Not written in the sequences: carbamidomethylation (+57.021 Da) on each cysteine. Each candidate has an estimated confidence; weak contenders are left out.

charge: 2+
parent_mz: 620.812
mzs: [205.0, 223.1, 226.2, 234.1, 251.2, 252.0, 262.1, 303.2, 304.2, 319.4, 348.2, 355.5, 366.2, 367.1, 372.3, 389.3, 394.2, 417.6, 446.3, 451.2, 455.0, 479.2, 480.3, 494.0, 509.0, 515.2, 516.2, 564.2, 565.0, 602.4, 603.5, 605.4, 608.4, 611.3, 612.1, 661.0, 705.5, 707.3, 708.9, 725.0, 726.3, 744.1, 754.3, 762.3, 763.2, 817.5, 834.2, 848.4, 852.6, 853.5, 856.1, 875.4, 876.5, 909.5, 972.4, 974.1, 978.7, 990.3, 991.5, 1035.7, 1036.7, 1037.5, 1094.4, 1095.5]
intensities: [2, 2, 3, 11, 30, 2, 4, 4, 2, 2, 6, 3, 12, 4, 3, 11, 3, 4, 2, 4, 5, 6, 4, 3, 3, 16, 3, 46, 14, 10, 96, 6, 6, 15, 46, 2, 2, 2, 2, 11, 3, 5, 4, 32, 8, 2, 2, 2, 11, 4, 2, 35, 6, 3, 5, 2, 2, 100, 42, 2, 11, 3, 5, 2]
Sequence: LHDIETE[Methyl]NQK - 0.70; LHDIE[Methyl]TENQK - 0.15
Peak annotations (top candidate): y3 = 389.3, y6 = 762.3, y7 = 875.4, y8 = 990.3, y9++ = 564.2, b2 = 251.2, b3 = 366.2, b4 = 479.2, b5 = 608.4, b7 = 852.6, b9 = 1094.4, y4-NH3 = 515.2, y8-H2O = 972.4, b2-NH3 = 234.1, b3-H2O = 348.2, b7-H2O = 834.2, a2 = 223.1, a4 = 451.2, prec-H2O++ = 612.1, b3 isotope = 367.1, y4-NH3 isotope = 516.2, y6 isotope = 763.2, b7 isotope = 853.5, y7 isotope = 876.5, y8 isotope = 991.5, b9 isotope = 1095.5

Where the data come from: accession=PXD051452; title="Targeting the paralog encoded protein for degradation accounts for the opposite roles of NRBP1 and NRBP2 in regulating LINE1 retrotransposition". Source species: Homo sapiens. Sample details: strain: MCF-7; material: cells; extract: immunoprecipitate, in-gel trypsin digest. Enzymatic digestion was performed using trypsin. Low-resolution MS/MS; allow 0.5 m/z on fragment masses.